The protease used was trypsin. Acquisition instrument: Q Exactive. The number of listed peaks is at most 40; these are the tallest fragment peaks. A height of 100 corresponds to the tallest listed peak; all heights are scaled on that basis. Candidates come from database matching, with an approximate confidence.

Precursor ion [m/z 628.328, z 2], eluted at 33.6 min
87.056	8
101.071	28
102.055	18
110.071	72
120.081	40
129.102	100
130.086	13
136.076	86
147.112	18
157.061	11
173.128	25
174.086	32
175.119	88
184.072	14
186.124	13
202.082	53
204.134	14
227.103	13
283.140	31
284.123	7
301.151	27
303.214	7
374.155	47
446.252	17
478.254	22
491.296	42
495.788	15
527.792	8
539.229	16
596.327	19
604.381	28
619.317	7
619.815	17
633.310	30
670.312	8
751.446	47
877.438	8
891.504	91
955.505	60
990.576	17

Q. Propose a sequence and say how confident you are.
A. NSVGM(+15.99)FISTKR
Reliability: 0.99
Competing matches: none found

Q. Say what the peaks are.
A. 175.12 y1, 303.21 y2, 491.30 y4, 604.38 y5, 751.45 y6, 955.51 y8, 478.25 y8^2, 527.79 y9^2, 202.08 b2, 301.15 b3, 891.50 y8-CH4SO, 990.58 y9-CH4SO, 495.79 y9-CH4SO^2, 184.07 b2-H2O, 283.14 b3-H2O, 284.12 b3-NH3, 87.06 a1, 174.09 a2, 596.33 precursor-CH4SO^2, 619.32 precursor-H2O^2, 619.82 precursor-NH3^2, 120.08 Imm-F

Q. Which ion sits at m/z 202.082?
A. The peak at m/z 202.082 is the ion b2, which here means the first 2 residues (NS), charge 1+.

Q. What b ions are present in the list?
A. b2 and b3.

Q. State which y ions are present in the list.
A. y1, y2, y4, y5, y6, y8 and y9.